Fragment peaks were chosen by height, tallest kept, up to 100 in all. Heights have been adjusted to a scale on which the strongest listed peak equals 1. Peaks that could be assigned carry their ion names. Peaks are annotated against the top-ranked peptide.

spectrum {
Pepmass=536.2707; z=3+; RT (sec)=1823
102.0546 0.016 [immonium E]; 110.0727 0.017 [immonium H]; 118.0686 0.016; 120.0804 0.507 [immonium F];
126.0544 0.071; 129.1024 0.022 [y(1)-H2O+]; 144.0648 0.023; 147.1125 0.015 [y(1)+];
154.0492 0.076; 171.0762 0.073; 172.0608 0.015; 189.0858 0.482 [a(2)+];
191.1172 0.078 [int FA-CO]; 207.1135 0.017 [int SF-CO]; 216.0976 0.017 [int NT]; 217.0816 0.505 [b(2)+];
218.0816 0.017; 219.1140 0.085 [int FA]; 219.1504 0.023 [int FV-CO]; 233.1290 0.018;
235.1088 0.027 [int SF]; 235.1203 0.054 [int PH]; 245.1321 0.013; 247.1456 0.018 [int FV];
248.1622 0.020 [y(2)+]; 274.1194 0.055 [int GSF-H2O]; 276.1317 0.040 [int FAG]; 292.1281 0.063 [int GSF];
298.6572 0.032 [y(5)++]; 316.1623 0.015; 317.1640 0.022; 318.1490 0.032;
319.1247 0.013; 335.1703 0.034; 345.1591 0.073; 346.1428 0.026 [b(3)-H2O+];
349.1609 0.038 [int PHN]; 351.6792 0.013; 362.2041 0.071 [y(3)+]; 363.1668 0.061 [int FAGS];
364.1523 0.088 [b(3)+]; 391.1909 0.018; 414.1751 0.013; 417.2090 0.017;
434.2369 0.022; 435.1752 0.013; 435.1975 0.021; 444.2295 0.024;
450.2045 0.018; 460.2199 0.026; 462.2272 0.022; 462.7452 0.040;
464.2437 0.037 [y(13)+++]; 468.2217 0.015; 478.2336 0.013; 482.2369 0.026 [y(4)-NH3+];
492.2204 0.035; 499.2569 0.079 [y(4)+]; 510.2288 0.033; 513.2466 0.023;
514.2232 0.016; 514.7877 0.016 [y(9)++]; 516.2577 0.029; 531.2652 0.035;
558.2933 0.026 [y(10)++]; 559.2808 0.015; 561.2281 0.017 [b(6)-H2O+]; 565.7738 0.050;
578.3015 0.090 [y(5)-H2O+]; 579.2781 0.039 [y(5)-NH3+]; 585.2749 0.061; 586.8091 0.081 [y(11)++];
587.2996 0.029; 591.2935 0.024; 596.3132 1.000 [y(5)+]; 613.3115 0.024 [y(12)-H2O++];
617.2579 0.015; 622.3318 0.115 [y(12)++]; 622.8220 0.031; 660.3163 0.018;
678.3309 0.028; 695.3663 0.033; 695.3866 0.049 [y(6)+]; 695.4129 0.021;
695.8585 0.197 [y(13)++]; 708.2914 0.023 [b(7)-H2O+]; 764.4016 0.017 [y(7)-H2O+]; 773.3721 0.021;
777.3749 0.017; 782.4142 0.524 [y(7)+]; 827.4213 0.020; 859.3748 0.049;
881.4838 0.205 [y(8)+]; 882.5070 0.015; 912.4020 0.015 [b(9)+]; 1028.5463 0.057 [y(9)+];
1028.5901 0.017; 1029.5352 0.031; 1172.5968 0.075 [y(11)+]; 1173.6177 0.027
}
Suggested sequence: SEFAGSFVSVPHNTK (0.99)
Modifications: none; Elemental formula: C72H107N19O23; Calculated mass: 1605.7787 Da; Precursor mass error: +7.2 ppm; Backbone bonds with an ion: 13 of 14; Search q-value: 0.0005; Measured neutral mass: 1605.790 Da; Stretches of unproven order: S1-E2

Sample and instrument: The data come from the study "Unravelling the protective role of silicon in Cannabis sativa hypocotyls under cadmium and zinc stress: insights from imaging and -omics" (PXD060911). The sample was sourced from Cannabis sativa. Proteins were subjected to digestion with trypsin. Instrument: TripleTOF 6600, CID.